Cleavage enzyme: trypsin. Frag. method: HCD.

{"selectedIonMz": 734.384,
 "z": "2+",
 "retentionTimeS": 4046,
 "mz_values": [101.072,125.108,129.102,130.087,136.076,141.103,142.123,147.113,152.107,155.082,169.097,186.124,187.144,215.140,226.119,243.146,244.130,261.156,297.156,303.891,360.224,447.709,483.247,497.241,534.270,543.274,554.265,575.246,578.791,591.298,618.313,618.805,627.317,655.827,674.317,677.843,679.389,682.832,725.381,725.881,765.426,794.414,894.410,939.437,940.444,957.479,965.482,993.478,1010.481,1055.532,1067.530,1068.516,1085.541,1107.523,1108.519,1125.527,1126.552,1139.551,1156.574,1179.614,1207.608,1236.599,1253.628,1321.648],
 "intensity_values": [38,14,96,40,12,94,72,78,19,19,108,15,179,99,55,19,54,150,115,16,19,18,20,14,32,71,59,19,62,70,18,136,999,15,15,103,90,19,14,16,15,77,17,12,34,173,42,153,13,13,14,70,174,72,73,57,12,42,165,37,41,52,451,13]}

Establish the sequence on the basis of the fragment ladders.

At charge 2+, a precursor m/z of 734.384 gives a neutral mass of 1466.753 Da.

For the y series, read from the C-terminus and start from water plus a proton (19.018):
y1 147.113: +128.095 = K
y2 261.156: +114.043 = N
y3 360.224: +99.068 = V
y5 679.389: +319.165 = a gap that fits R + Y (order open)
y6 794.414: +115.025 = D
y7 957.479: +163.065 = Y
y8 1085.541: +128.062 = Q
y9 1156.574: +71.033 = A
y10 1253.628: +97.054 = P
From the last y ion to the whole peptide (MH+): 214.13 = a gap that fits L/I + T (order open)

b-ion series, N-terminus onward, starting at 1.007 (a proton):
b2 215.140: +214.133 = a gap that fits L/I + T (order open)
b ion 1207.608: +992.468 = a gap (residues unknown)
b ion 1321.648: +114.040 = N
What remains between the final b ion and the whole peptide (MH+, less water)? 128.10 = K

From these steps alone: [214.133]PAQYD[319.165]VNK.

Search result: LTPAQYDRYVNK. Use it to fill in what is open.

214.133 = LT (calculated 214.132)
319.165 = RY (calculated 319.164)
Total: 1466.752 Da calculated, 1466.753 Da from the precursor.

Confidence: 99%
Peak identities: y_10²⁺ = 627.317, y_10 = 1253.628, a_2 = 187.144, y_8 = 1085.541, y_7 = 957.479, y_9 = 1156.574, y_2 = 261.156, y_10-NH3²⁺ = 618.805, internal-PAQ = 297.156, internal-PA = 169.097, y_11²⁺ = 677.843, b_2 = 215.140, y_1-H2O = 129.102, internal-PA-CO = 141.103, y_5 = 679.389, y_1 = 147.113, y_6 = 794.414, y_8²⁺ = 543.274, y_8-NH3 = 1068.516, y_9²⁺ = 578.791, y_2-NH3 = 244.130, y_10-NH3 = 1236.599, y_9-NH3 = 1139.551, b_10 = 1207.608, y_1-NH3 = 130.087, immonium Q = 101.072, a_10 = 1179.614, y_7-NH3 = 940.444, y_8-H2O²⁺ = 534.270, internal-PAQYD = 575.246, y_3 = 360.224, y_2-H2O = 243.146, y_10-H2O²⁺ = 618.313, precursor-H2O²⁺ isotope = 725.881, y_8-H2O = 1067.530, precursor-H2O²⁺ = 725.381, b_11 = 1321.648, immonium Y = 136.076